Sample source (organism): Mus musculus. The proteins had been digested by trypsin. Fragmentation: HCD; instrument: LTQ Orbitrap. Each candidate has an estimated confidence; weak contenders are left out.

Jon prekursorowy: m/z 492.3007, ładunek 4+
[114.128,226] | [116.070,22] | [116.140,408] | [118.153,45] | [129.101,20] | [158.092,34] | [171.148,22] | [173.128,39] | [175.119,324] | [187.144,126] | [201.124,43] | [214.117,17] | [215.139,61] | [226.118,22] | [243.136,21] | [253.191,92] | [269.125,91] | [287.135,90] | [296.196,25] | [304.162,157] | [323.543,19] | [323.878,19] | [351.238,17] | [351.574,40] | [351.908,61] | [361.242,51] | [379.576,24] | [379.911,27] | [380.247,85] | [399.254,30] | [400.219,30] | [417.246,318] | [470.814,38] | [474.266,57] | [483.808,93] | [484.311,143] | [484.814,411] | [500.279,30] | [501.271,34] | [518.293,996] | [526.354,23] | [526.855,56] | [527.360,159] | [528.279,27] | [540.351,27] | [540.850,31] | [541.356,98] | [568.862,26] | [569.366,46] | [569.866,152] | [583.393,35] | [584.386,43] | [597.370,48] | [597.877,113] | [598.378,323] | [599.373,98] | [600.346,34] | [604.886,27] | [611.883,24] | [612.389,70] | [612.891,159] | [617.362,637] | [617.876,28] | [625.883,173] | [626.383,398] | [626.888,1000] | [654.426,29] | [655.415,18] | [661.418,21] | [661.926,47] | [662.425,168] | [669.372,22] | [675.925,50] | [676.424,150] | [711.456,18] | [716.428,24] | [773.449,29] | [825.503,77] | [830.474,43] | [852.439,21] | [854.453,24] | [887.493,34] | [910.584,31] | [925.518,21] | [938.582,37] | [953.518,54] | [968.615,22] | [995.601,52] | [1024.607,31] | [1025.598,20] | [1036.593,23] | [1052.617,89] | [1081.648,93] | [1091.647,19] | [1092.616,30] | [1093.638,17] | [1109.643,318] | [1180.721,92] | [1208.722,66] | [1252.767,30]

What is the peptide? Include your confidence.
(me2)-IK(me2)VNGK(me2)AGNLGGGVVTIER
Match probability: 90%

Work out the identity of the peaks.
114.13  a1
158.09  y1-NH3
175.12  y1
214.12  internal GGV
287.14  y2-NH3
304.16  y2
379.58  b11^3
379.91  b11^3 isotope
400.22  y3-NH3
417.25  y3
483.81  b9^2
500.28  y4-H2O
501.27  y4-NH3
518.29  y4
540.35  b10^2
540.85  b10^2 isotope
568.86  b11^2
597.37  b12^2
617.36  y5
625.88  b13^2
716.43  y6
773.45  y7
830.47  y8
887.49  y9

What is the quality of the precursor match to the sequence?
The m/z should be 492.3007 in theory, so the error is +0.1 ppm.

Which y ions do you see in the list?
y1, y2, y3, y4, y5, y6, y7, y8 and y9.